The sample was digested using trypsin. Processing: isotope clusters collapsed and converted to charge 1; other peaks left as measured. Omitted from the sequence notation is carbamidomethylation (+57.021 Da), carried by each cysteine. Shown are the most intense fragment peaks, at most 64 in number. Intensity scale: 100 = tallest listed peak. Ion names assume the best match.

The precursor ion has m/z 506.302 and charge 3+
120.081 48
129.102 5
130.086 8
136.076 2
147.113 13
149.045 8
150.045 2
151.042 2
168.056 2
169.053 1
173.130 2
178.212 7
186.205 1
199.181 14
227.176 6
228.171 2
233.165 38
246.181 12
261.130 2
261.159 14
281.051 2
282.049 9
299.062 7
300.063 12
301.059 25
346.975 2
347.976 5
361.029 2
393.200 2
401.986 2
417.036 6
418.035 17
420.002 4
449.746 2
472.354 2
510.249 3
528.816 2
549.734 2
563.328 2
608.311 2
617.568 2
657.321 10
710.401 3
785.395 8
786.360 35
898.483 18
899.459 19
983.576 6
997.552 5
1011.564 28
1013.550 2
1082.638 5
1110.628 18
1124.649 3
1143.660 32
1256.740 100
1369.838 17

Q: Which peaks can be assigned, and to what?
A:
* 147.113 = y1
* 246.181 = y2
* 472.354 = y4
* 528.816 = y9^2
* 1143.660 = y10
* 1256.740 = y11
* 1369.838 = y12
* 261.159 = b2
* 129.102 = y1-H2O
* 130.086 = y1-NH3
* 228.171 = y2-H2O
* 563.328 = y10-H2O^2
* 449.746 = b8-H2O^2
* 233.165 = a2
* 199.181 = int(LL-CO)
* 227.176 = int(LL)
* 120.081 = imm F

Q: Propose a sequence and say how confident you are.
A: FLLSAMRPELLVK
Posterior probability: 99%
Also possible: none